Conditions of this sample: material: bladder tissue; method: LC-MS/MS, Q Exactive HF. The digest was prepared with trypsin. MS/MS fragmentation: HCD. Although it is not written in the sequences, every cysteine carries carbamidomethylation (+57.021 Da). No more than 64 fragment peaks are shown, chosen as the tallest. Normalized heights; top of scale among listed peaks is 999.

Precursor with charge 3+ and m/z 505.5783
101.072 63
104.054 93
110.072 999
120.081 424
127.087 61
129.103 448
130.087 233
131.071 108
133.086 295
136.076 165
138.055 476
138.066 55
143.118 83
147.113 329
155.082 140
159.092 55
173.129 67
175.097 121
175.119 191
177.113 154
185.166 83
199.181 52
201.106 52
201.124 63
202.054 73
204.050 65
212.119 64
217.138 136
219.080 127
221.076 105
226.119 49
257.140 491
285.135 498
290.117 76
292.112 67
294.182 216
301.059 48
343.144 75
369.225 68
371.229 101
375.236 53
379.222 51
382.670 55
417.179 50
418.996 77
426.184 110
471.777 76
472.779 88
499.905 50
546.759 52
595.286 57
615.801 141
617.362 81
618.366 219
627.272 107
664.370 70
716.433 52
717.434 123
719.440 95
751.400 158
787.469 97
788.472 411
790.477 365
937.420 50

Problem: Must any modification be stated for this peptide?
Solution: None to report.

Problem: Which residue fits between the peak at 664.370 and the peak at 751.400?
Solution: With a residue mass of 87.032, serine (S) matches the gap of 87.030.

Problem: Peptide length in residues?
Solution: The peptide is 12 residues long.

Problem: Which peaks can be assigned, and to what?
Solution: 101.072 is imm. Q | 104.054 is imm. M | 110.072 is imm. H | 120.081 is imm. F | 129.103 is y1-H2O | 130.087 is y1-NH3 | 147.113 is y1 | 173.129 is internal SL-CO | 201.124 is internal SL | 212.119 is y3++ | 257.140 is a2 | 285.135 is b2 | 294.182 is y2 | 343.144 is internal PMN | 382.670 is b6++ | 417.179 is b7-H2O++ | 426.184 is b7++ | 499.905 is precursor-NH3+++ | 546.759 is b9++ | 615.801 is y10++ | 627.272 is b5 | 664.370 is y5 | 751.400 is y6

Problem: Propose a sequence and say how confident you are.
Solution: HFPMNHSLQEFK
Conf.: confident, 99%
Lower-ranked matches: n/a